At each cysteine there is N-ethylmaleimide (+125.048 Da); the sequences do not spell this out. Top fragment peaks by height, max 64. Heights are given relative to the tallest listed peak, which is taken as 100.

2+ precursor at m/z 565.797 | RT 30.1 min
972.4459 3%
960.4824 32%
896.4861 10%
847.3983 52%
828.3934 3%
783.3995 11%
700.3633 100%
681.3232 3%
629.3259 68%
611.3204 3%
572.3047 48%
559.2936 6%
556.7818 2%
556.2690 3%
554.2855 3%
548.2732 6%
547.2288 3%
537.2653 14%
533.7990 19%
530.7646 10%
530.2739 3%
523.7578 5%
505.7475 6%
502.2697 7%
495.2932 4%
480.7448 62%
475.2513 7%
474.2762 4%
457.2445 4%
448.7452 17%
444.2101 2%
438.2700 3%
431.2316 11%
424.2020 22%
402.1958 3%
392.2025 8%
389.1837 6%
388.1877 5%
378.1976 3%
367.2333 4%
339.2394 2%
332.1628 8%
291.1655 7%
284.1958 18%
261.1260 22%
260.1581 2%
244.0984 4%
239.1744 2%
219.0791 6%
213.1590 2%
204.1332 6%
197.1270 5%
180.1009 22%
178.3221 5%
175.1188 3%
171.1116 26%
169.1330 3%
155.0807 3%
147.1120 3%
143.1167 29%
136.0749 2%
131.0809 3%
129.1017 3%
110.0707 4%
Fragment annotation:
mz,ion
147.11,y1
204.13,y2
291.17,y3
378.20,y4
475.25,y5
572.30,y6
629.33,y7
700.36,y8
847.40,y9
424.20,y9(2+)
960.48,y10
480.74,y10(2+)
530.27,y11(2+)
171.11,b2
284.20,b3
431.23,b4
502.27,b5
559.29,b6
129.10,y1-H2O
457.24,y5-H2O
611.32,y7-H2O
783.40,y9-CH4SO
392.20,y9-CH4SO(2+)
896.49,y10-CH4SO
448.75,y10-CH4SO(2+)
367.23,b4-CH4SO
438.27,b5-CH4SO
495.29,b6-CH4SO
143.12,a2
474.28,a5
533.80,p-CH4SO(2+)
155.08,int GP
213.16,int VL
219.08,int M[+15.9949]A
261.13,int LM[+15.9949]
332.16,int LM[+15.9949]A
389.18,int LM[+15.9949]AG
Best match: AVLM[+15.9949]AGPPSSGK - firm, 99%
Formula: C48H83N13O16S | Neutral mass: 1129.579 Da | Residues whose order the peaks leave open: none

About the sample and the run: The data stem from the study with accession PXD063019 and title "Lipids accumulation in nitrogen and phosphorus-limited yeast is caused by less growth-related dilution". The study's record names Yarrowia lipolytica and Rhodotorula toruloides. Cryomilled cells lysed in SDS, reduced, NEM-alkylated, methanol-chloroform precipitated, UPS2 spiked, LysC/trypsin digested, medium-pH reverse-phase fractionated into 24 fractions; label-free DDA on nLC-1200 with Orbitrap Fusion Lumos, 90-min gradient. The sample: strain: IFO0880; material: cells; method: label-free data-dependent acquisition, Orbitrap Fusion Lumos. Digestion of the proteins employed trypsin. Peptides were fragmented with HCD.